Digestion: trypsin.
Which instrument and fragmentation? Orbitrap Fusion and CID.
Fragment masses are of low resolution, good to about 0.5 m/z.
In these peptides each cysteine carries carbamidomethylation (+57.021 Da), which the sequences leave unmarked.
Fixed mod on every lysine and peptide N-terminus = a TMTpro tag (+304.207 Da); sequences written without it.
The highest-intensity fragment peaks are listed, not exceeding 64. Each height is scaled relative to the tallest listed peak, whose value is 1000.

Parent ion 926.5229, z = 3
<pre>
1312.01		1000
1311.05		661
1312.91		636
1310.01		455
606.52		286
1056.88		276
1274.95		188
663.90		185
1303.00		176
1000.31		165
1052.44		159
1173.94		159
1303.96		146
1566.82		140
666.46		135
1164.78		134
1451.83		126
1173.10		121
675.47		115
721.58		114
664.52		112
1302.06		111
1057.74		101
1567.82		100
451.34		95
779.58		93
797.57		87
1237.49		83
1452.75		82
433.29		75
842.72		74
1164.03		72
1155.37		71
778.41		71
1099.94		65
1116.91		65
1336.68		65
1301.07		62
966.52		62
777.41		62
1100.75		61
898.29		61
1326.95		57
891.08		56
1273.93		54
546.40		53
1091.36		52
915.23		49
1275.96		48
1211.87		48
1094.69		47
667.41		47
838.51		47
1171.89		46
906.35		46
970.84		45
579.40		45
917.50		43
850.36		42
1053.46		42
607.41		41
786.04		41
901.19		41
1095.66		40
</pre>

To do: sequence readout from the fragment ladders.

The neutral mass is 2776.547 Da for the 3+ precursor at m/z 926.5229.

y-ion series, C-terminus onward, starting at 19.018 (water plus a proton):
y1 451.34: +432.32 = K(+304.21)
y2 579.40: +128.06 = Q
y3 666.46: +87.06 = S
y4 779.58: +113.12 = L/I
y5 1211.87: +432.29 = K(+304.21)
y6 1326.95: +115.08 = D
Spacing between the final y ion and MH+: 1450.60 = a gap, left open

Starting from a proton (1.007), the b series reads from the N-terminus:
b1 433.29: +432.28 = Q with the terminal +304.21
b2 546.40: +113.11 = L/I
b3 675.47: +129.07 = E
b4 838.51: +163.04 = Y
b5 966.52: +128.01 = Q
b6 1094.69: +128.17 = Q
b8 1336.68: +241.99 = a mass that would fit E + L/I, or N + Q
b9 1451.83: +115.15 = D
b10 1566.82: +114.99 = D

Together the steps give QLEYQQ<241.99>DDKLSQK, with each open stretch written as its mass. Each L may be isoleucine.

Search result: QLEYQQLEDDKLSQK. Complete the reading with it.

- LE: calculated 242.127, observed 241.99
Total: 2776.543 Da calculated, 2776.547 Da from the precursor.

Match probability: 99%
Peak identities:
  451.34 y1
  579.40 y2
  666.46 y3
  779.58 y4
  1211.87 y5
  606.52 y5 2+
  1326.95 y6
  663.90 y6 2+
  721.58 y7 2+
  786.04 y8 2+
  842.72 y9 2+
  970.84 y11 2+
  1052.44 y12 2+
  1116.91 y13 2+
  1173.10 y14 2+
  433.29 b1
  546.40 b2
  675.47 b3
  838.51 b4
  966.52 b5
  1094.69 b6
  1336.68 b8
  1451.83 b9
  1566.82 b10
  1000.31 b11 2+
  1056.88 b12 2+
  667.41 y3 isotope
  1095.66 b6 isotope
  1452.75 b9 isotope
  1567.82 b10 isotope